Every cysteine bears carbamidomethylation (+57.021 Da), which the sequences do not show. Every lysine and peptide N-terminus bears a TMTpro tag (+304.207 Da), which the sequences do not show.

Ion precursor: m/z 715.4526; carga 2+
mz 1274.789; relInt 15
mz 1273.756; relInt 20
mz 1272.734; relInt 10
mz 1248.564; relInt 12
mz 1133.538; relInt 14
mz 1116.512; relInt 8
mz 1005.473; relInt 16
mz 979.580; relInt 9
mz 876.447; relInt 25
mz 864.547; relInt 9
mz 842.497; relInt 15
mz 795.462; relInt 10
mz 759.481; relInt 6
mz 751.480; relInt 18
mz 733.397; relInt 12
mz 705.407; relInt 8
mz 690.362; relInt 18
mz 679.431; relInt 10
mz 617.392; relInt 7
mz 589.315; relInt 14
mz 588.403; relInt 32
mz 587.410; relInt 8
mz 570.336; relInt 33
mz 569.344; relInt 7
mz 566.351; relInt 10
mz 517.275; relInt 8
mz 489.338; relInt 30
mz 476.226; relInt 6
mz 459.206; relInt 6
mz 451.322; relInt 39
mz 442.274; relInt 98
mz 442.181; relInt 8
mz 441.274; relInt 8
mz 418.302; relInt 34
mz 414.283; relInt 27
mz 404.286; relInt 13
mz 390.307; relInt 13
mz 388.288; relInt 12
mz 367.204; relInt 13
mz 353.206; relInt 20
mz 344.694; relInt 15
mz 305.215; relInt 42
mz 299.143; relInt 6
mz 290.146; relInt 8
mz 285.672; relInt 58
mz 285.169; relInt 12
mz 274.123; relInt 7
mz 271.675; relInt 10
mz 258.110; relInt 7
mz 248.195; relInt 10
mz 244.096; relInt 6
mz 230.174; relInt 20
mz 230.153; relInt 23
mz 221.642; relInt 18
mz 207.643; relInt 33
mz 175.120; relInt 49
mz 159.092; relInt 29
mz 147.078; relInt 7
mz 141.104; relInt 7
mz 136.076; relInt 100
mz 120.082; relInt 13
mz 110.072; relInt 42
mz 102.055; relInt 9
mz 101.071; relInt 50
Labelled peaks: 451.32 = y1, 566.35 = y2, 679.43 = y3, 842.50 = y4, 418.30 = b1, 489.34 = b2, 588.40 = b3, 751.48 = b4, 864.55 = b5, 979.58 = b6, 390.31 = a1, 136.08 = imm. Y, 305.22 = whole tag
Top hit: LAVYIDK, 0.99
Mods: only the fixed ones; Elemental formula: C55[13C]14H114N10[15N]4O17; Matched intensity: 29%; Source protein: Lamin-B1 (Lmnb1, P14733); Position in protein: 44-50; Residues whose order the peaks leave open: none
Apparently also in the isolation window: HQYYNQEWTLWDR, charge 3, m/z 715.02; its peaks: 175.12 = y1, 290.15 = y2, 476.23 = y3, 570.34 = b2, 589.32 = y4, 690.36 = y5, 733.40 = b3, 1133.54 = y8

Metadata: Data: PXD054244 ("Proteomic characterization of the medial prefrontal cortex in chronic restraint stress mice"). The sample was obtained from Mus musculus. Experimental condition: material: medial prefrontal cortex. Digested with trypsin. Source instrument: Orbitrap Fusion Lumos.